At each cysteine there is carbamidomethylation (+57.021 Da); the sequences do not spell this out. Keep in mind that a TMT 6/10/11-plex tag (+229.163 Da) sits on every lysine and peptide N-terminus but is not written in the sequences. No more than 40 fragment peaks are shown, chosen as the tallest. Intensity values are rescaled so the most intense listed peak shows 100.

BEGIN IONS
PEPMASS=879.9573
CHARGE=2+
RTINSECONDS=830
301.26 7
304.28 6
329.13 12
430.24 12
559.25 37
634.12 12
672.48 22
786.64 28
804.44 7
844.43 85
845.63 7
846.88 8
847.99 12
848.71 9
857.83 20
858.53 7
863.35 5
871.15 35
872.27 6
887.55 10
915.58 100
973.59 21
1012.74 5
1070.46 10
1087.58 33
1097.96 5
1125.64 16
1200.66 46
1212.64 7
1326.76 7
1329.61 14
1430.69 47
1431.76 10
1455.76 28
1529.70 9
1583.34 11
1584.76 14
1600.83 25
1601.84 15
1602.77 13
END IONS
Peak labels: {"y2 +ER": 304.28, "y5 +SNE": 634.12, "y7 +PL": 844.43, "y8 +E": 973.59, "y9 +N": 1087.58, "y10 +L": 1200.66, "y11 +E": 1329.61, "y12 +T": 1430.69, "b1 +V": 329.13, "b2 +T": 430.24, "b3 +E": 559.25, "b4 +L": 672.48, "b5 +N": 786.64, "b6 +E": 915.58, "b7 +P": 1012.74, "b8 +L": 1125.64, "b9 +S": 1212.64, "b10 +N": 1326.76, "b11 +E": 1455.76, "b12 +E": 1584.76, "y9-NH3": 1070.46, "a1": 301.26, "a6": 887.55, "precursor-H2O 2+": 871.15, "y7 isotope": 845.63, "y12 isotope": 1431.76}
Assignment: VTELNEPLSNEER [0.99]
PTMs: only the fixed ones; Chemical formula: C71[13C]4H124N19[15N]O28; Theoretical neutral mass: 1757.8998 Da; Error: +0.1 ppm; Bond coverage: 12 of 12; Neutral mass: 1757.900 Da

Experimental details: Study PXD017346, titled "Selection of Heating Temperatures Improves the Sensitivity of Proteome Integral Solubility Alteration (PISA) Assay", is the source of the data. This one is from Homo sapiens. Conditions of this sample: material: cell line lysate. Protein digestion was performed with trypsin. Instrument: Orbitrap Fusion, CID. The fragment scans are low resolution (about ±0.5 m/z).